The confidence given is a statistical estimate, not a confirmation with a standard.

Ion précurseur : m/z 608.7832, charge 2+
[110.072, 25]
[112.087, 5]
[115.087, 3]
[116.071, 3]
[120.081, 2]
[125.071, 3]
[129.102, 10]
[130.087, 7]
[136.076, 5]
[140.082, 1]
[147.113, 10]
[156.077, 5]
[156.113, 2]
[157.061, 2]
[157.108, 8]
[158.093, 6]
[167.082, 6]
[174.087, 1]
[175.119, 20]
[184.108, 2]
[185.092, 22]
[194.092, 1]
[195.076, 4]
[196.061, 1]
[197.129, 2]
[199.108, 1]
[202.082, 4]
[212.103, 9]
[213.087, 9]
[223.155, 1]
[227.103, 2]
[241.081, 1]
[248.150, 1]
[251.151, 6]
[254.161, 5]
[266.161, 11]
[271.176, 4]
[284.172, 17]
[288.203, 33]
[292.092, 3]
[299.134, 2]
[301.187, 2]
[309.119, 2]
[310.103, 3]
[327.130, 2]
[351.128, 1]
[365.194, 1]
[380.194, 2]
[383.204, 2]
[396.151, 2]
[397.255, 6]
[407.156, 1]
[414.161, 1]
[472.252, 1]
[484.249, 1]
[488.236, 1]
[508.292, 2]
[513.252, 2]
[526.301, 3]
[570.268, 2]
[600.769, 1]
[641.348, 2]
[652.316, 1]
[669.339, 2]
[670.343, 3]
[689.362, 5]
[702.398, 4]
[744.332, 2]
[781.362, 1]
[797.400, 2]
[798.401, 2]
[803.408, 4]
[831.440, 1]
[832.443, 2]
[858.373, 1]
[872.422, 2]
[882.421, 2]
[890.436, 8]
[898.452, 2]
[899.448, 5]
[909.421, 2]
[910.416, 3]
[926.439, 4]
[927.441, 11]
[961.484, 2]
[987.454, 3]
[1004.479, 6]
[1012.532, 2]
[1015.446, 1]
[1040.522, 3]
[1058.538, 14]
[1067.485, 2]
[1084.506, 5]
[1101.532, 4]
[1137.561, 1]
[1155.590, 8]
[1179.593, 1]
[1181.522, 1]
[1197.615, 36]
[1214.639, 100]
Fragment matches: {"147.113": "y1", "284.172": "y2", "397.255": "y3", "526.301": "y4", "689.362": "y5", "803.408": "y6", "890.436": "y7", "1004.479": "y8", "1101.532": "y9", "213.087": "b2", "327.130": "b3", "414.161": "b4", "129.102": "y1-H2O", "130.087": "y1-NH3", "266.161": "y2-H2O", "508.292": "y4-H2O", "872.422": "y7-H2O", "987.454": "y8-NH3", "1084.506": "y9-NH3", "195.076": "b2-H2O", "309.119": "b3-H2O", "310.103": "b3-NH3", "396.151": "b4-H2O", "185.092": "a2", "299.134": "a3", "380.194": "ELH internal", "407.156": "NYE internal", "110.072": "H immonium", "136.076": "Y immonium"}
Suggested sequence: DPNSNYELHK [99%]
Mods: none
Formula: C52H77N15O19
Calculated mass: 1215.5520 Da
Explained intensity: 32%
Bonds covered: 9 of 9
Neutral mass: 1215.552 Da
Residues whose order the peaks leave open: none

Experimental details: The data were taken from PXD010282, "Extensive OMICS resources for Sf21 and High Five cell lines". Organisms in this study: Spodoptera frugiperda and Trichoplusia ni. Experimental condition: strain: Sf21; material: cells; extract: tryptic peptides, high pH reversed-phase prefractionated; method: MaxQuant Andromeda peak list, HCD FTMS. Proteolysis: trypsin. Note that fragments of known charge are reported as if singly charged.